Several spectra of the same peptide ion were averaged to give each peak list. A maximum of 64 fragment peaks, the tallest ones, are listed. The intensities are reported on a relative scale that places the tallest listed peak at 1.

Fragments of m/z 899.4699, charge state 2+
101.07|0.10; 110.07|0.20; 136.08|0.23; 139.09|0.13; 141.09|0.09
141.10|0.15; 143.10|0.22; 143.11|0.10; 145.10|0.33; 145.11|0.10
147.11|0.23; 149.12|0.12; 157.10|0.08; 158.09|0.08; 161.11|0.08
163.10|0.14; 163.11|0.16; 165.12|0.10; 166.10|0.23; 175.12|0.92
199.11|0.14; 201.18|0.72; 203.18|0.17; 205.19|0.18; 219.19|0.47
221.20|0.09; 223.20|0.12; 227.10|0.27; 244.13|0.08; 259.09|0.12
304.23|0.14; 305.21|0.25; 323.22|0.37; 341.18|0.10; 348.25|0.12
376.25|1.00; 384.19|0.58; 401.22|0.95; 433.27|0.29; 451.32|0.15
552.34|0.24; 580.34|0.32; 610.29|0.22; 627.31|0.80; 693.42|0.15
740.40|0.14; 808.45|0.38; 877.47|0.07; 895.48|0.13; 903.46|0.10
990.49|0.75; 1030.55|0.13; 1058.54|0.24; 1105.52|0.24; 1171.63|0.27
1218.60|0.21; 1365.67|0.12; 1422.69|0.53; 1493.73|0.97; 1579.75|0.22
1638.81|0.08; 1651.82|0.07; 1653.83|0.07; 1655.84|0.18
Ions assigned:
- 175.12: y(1)
- 401.22: y(3)
- 627.31: y(5)
- 740.40: y(6)
- 903.46: y(7)
- 990.49: y(8)
- 1105.52: y(9)
- 1218.60: y(10)
- 1365.67: y(11)
- 1422.69: y(12)
- 376.25: b(1)
- 433.27: b(2)
- 580.34: b(3)
- 693.42: b(4)
- 808.45: b(5)
- 895.48: b(6)
- 1058.54: b(7)
- 1171.63: b(8)
- 158.09: y(1)-NH3
- 384.19: y(3)-NH3
- 610.29: y(5)-NH3
- 877.47: b(6)-H2O
- 348.25: a(1)
- 552.34: a(3)
- 1030.55: a(7)
- 199.11: internal-PE-CO
- 227.10: internal-PE
- 136.08: immonium Y
- 305.21: whole tag
Call: (+304.21)-AGFLDSYIPEPER
Estimated confidence: almost certain, 99%
Runners-up: none
Share of listed intensity explained: 59%; Backbone bonds with an ion: 10 of 12

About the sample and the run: Sample origin: Escherichia coli. Fragmentation type: HCD.